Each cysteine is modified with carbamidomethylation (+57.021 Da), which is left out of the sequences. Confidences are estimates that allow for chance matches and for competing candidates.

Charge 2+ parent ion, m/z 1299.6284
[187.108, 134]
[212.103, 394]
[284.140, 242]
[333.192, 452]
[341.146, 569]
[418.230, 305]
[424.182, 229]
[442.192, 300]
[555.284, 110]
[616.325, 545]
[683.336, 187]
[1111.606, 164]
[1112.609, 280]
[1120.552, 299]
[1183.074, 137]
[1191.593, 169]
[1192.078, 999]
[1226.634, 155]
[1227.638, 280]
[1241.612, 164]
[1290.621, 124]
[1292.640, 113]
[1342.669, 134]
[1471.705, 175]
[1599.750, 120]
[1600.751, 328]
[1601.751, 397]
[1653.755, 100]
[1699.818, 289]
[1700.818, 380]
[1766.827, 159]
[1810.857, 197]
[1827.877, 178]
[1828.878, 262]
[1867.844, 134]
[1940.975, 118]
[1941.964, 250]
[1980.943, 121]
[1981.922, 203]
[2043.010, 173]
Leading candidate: GTMAPSFSSAAGQLATPESFIEPSSK
Confidence in the match: 0.60
Observed mass: 2597.242 Da
Ion assignments:
y4	418.230
y10	1120.552
precursor-H2O^2	1290.621
y12	1292.640

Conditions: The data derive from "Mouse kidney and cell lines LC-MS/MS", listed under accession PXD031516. Sample organism: Mus musculus. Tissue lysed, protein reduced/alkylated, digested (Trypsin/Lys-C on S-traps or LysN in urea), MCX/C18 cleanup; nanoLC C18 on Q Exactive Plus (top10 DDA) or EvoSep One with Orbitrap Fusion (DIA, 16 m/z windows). Digestion was done with trypsin. Fragmentation: HCD.